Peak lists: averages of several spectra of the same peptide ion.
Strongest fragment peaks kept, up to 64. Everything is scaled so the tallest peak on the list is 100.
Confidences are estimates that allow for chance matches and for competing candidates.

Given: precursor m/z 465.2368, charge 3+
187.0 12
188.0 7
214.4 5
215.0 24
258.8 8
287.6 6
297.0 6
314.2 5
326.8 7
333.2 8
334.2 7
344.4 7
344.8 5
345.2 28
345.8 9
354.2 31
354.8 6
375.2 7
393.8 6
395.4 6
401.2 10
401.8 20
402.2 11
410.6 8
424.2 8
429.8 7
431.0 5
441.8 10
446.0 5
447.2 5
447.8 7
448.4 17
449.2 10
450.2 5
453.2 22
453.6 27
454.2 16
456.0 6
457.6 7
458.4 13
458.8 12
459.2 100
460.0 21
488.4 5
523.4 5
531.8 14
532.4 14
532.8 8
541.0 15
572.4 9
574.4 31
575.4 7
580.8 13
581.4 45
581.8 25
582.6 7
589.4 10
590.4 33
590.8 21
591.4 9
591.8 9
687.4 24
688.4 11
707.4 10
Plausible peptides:
#1 DVVFLLDGSDGTR, probability 99%
Modifications: none
Chemical formula: C60H96N16O22
Explained intensity: 44%
Order not fixed by the main ion series: D1-V2, F4-L5, D7-S9, G11-R13
What each peak is:
333.2,y3
448.4,y4
707.4,y7
354.2,y7^2+
541.0,y10^2+
590.4,y11^2+
215.0,b2
314.2,b3
574.4,b5
687.4,b6
581.4,y11-H2O^2+
401.8,b7^2+ or y8-H2O^2+
459.2,prec-H2O^3+
575.4,b5 M+1
688.4,b6 M+1

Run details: Taxon: Danio rerio. For these spectra the fragmentation method was CID. Low-resolution MS/MS; allow 0.5 m/z on fragment masses.